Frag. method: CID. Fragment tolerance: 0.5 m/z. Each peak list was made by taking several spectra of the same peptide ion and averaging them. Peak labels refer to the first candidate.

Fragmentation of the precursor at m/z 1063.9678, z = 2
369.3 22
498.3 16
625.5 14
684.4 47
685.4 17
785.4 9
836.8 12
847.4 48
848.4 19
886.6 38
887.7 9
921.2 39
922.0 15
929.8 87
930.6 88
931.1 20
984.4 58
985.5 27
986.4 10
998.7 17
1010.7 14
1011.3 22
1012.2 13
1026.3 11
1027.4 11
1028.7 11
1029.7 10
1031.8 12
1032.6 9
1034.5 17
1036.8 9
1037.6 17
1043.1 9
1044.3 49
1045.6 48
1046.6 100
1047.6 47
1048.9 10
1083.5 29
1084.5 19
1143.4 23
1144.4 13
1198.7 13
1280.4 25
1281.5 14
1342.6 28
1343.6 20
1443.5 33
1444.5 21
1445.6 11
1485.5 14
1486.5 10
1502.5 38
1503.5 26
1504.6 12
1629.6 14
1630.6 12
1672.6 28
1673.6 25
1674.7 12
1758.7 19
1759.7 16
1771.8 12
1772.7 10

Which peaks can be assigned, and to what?
369.3	y3
498.3	y4
684.4	y5
847.4	y6
984.4	y7
1083.5	y8
1198.7	y9
1342.6	y11
1502.5	y12
1672.6	y14
836.8	y14^2
1771.8	y15
886.6	y15^2
929.8	y16^2
998.7	y17^2
625.5	b6
785.4	b7
1044.3	b10
1143.4	b11
1280.4	b12
1443.5	b13
1629.6	b14
1758.7	b15
1485.5	y12-NH3
1026.3	b10-H2O
685.4	y5+i
848.4	y6+i
985.5	y7+i
1084.5	y8+i
1144.4	b11+i
1281.5	b12+i
1343.6	y11+i
1444.5	b13+i
1486.5	y12-NH3+i
1503.5	y12+i
1630.6	b14+i
1673.6	y14+i
1759.7	b15+i
1772.7	y15+i

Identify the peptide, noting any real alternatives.
MHSVGIC[Carbamidomethyl]GSDVHYWEHGR
Match confidence: very high, 99%